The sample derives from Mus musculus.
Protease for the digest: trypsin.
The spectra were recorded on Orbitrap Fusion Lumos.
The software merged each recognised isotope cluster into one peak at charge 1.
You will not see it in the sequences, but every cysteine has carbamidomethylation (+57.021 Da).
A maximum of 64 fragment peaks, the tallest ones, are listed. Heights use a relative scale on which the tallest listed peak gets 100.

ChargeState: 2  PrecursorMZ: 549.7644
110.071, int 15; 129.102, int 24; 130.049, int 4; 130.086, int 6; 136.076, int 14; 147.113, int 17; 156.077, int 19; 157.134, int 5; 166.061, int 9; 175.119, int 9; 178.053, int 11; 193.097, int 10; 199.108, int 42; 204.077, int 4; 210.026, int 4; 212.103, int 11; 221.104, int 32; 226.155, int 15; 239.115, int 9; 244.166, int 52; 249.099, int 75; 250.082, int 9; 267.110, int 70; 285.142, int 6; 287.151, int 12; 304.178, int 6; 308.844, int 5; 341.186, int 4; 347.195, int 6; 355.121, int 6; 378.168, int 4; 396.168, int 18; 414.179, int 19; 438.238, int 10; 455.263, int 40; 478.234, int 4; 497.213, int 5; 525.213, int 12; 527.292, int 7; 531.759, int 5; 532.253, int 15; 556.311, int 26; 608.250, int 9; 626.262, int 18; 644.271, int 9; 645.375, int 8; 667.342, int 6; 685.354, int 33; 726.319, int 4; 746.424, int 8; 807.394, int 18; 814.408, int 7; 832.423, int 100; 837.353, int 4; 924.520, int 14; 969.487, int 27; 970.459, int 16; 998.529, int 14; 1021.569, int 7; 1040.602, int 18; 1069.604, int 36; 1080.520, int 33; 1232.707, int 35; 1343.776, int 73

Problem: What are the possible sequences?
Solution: EHFETPNPK, very high

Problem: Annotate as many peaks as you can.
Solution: imm(H) = 110.071; y1-H2O = 129.102; y1-NH3 = 130.086; y1 = 147.113; TP internal = 199.108; PN internal = 212.103; y2-H2O = 226.155; a2 = 239.115; y2 = 244.166; b2-H2O = 249.099; b2 = 267.110; y3-NH3 = 341.186; FET internal = 378.168; b3-H2O = 396.168; b3 = 414.179; y4-NH3 = 438.238; y4 = 455.263; b4-H2O = 525.213; y5 = 556.311; b5-H2O = 626.262; b5 = 644.271; y6-H2O = 667.342; y6 = 685.354; y7-H2O = 814.408; y7 = 832.423; b7-H2O = 837.353; y8 = 969.487

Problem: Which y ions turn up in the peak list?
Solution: y1, y2, y4, y5, y6, y7 and y8.